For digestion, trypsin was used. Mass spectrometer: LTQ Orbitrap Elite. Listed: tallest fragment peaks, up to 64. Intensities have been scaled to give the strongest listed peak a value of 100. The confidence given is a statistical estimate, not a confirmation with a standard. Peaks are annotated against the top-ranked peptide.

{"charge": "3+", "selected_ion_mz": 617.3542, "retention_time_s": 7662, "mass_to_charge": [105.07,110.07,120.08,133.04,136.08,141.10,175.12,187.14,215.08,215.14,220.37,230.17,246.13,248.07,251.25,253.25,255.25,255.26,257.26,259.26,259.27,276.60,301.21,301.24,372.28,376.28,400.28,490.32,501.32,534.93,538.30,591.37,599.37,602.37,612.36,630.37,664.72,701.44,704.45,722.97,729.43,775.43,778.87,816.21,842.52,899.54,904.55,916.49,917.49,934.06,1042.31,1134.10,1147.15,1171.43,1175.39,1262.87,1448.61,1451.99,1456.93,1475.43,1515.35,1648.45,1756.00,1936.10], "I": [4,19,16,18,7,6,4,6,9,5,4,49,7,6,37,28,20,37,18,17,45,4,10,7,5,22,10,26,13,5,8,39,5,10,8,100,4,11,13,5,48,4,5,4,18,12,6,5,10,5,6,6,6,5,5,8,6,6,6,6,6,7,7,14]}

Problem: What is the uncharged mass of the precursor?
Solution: Taking the proton mass 1.00728 off the m/z and then multiplying by 3 gives 1849.041 Da.

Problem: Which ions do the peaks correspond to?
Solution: 630.37: b4, 230.17: whole tag, 729.43: b5, 591.37: y3, 490.32: y2, 376.28: y1, 842.52: b6, 133.04: immonium C(cam), 501.32: b3, 704.45: y4, 899.54: b7, 701.44: a5, 602.37: a4, 301.21: b1, 400.28: b2, 612.36: b4-H2O, 372.28: a2, 775.43: y12(2+)

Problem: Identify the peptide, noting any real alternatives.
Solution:
1. [TMT6plex]-AVTEVLGSC[Carbamidomethyl]LTNK[TMT6plex] (confidence 99%)

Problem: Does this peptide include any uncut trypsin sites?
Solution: Missed cleavages: none.

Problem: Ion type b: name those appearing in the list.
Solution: b1, b2, b3, b4, b5, b6 and b7.

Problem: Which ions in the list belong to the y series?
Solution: y1, y2, y3, y4 and y12.

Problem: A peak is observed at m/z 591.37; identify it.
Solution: Ion: y3. m/z: 591.37. Corresponds to the last 3 residues (TNK), charge 1+.